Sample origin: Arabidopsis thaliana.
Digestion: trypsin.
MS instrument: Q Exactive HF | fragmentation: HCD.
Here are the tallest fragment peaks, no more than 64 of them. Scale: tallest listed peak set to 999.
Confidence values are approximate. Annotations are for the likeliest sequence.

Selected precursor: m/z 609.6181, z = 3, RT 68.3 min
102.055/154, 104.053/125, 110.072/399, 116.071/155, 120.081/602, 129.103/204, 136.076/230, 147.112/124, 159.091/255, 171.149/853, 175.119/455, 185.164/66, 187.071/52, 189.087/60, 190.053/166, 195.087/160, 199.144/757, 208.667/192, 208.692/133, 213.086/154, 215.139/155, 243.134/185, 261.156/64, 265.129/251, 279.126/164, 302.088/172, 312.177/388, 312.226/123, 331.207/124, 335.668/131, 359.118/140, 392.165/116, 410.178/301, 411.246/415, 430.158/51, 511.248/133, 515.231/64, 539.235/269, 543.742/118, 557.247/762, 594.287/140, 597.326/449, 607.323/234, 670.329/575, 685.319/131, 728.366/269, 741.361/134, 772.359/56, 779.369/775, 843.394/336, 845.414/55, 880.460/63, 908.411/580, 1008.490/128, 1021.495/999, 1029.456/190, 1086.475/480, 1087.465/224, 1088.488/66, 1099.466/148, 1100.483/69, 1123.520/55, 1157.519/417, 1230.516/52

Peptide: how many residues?
Its length is 16 residues.

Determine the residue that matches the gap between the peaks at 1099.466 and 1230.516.
The spacing comes out at 131.050. That corresponds to methionine (M), residue mass 131.040.

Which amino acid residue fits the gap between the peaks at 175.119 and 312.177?
Subtraction gives 137.058, which matches the residue mass of histidine (H) (137.059).

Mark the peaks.
557.25 [b(5)]; 120.08 [immonium F]; 670.33 [b(6)]; 1086.48 [y(9)]; 175.12 [y(1)]; 597.33 [y(4)]; 1157.52 [y(10)]; 411.25 [y(3)]; 110.07 [immonium H]; 312.18 [y(2)]; 843.39 [y(6)]; 410.18 [b(4)]; 728.37 [y(5)]; 539.24 [b(5)-H2O]; 159.09 [immonium W]; 1029.46 [y(8)]; 279.13 [b(5)++]; 195.09 [b(2)]; 102.06 [immonium E]; 1099.47 [b(11)]; 359.12 [int GGED]; 741.36 [b(7)]; 335.67 [b(6)++]; 104.05 [immonium M]; 543.74 [y(9)++]; 392.17 [b(4)-H2O]; 515.23 [y(8)++]; 1230.52 [b(12)]; 187.07 [int GE]

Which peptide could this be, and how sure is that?
HGNTFIAGGEDMWVHR
Assignment confidence: 99%
Competing matches: none close
Looks chimeric with: VVLEGDFEGVR/2 at m/z 610.32, with 199.14 [b(2)]; 312.23 [b(3)]; 331.21 [y(3)]; 779.37 [y(7)]; 908.41 [y(8)]; 1021.50 [y(9)]